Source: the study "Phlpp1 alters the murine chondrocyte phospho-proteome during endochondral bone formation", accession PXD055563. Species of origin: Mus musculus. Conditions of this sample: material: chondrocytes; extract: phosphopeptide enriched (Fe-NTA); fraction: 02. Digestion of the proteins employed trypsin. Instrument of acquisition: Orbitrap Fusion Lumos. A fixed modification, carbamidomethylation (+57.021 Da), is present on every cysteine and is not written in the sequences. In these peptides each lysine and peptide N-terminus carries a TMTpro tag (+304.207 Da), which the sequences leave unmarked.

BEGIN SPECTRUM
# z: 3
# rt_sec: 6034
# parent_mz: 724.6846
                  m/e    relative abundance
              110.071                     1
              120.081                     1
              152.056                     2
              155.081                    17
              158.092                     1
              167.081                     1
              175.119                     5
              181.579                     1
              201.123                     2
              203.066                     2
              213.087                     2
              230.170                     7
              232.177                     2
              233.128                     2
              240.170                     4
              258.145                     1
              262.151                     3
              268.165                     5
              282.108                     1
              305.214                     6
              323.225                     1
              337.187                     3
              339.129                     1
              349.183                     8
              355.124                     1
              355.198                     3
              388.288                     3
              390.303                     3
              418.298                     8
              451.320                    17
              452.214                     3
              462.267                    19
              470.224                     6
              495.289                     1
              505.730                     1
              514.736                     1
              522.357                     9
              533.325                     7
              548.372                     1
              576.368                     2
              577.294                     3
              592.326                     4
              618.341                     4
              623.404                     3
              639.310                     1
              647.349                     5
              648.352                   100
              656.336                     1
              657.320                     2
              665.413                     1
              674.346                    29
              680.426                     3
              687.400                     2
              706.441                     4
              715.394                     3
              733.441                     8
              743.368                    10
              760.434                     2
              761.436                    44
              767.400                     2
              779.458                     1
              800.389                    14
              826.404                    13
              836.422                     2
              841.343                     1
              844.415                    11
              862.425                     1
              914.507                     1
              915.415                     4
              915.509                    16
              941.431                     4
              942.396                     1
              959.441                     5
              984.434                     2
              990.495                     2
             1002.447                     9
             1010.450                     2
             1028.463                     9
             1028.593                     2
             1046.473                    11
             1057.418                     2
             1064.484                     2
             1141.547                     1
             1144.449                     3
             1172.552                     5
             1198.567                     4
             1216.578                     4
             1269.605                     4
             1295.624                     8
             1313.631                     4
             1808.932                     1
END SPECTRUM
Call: IDDIPGLSDTS[+79.9663]PDLSSR
Probability: 99%
Lower-ranked matches: nothing close
PTMs: phosphorylation on S11 | Mass error: +0.0 ppm | Matched intensity: 65% | Bonds covered: 15 of 16 | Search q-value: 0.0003 | Precursor neutral mass: 2171.032 Da | Order taken from the database: P5-G6
Assigned peaks: 155.081 is internal PG; 158.092 is y1-NH3; 175.119 is y1; 201.123 is internal LS; 203.066 is internal SD; 213.087 is internal PD; 258.145 is internal GLS; 262.151 is y2; 268.165 is internal IPG; 305.214 is cleaved tag; 349.183 is y3; 355.198 is internal PGLS; 390.303 is a1; 418.298 is b1; 462.267 is y4; 470.224 is internal PGLSD; 533.325 is b2; 577.294 is y5; 648.352 is b3; 656.336 is y6-H2O; 657.320 is y6-NH3; 674.346 is y6; 733.441 is a4; 743.368 is y7-H3PO4; 761.436 is b4; 841.343 is y7; 844.415 is y8-H3PO4; 915.509 is b6; 942.396 is y8; 959.441 is y9-H3PO4; 1028.593 is b7; 1046.473 is y10-H3PO4; 1057.418 is y9; 1144.449 is y10; 1216.578 is y12-H3PO4; 1313.631 is y13-H3PO4